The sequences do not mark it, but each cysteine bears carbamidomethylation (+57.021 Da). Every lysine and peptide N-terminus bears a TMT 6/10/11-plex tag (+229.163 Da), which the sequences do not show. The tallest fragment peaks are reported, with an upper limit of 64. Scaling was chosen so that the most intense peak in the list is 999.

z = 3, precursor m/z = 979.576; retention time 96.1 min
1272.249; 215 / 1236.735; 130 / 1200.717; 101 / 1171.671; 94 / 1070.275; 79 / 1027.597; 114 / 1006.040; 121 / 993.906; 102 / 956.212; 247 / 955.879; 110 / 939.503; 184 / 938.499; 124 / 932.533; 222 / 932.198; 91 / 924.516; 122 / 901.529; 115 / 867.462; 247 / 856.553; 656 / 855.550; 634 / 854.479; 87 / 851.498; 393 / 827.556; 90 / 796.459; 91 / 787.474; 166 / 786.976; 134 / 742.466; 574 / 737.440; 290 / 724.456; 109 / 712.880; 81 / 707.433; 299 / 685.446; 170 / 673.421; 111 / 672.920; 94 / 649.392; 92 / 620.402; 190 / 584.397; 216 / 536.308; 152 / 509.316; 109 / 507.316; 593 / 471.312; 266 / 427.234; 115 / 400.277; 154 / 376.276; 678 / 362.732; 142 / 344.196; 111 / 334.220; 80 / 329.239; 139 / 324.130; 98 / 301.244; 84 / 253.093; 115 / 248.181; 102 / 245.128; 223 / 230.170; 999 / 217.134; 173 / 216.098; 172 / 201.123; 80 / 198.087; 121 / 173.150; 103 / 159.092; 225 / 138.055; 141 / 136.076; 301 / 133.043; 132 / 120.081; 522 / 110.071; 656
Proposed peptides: {"IKPLGFTEEVEVVLQFICK": "99%"}
Molecular formula: C129[13C]12H229N26[15N]3O35S
Calculated mass: 2935.7065 Da
Share of listed intensity explained: 29%
Bonds covered: 9 of 18
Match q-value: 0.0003
Observed mass: 2935.706 Da
Residues the ladder does not order: I1-E8, V12-L14
Annotated peaks:
| m/z | ion |
|---|---|
| 120.08 | imm F |
| 133.04 | imm C(cam) |
| 230.17 | tag ion |
| 376.28 | y1 |
| 536.31 | y2 |
| 649.39 | y3 |
| 672.92 | b8 2+ |
| 673.42 | b8 2+ M+1 |
| 737.44 | b9 2+ |
| 786.98 | b10 2+ |
| 787.47 | b10 2+ M+1 |
| 796.46 | y4 |
| 851.50 | b11 2+ |
| 924.52 | y5 |

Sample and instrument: Sampled organism(s): Mus musculus. Experimental condition: strain: C57BL/6N; sex: male and female mixed in TMT set. The protease here was trypsin. Fragmentation by HCD; spectra measured on Orbitrap Exploris 240.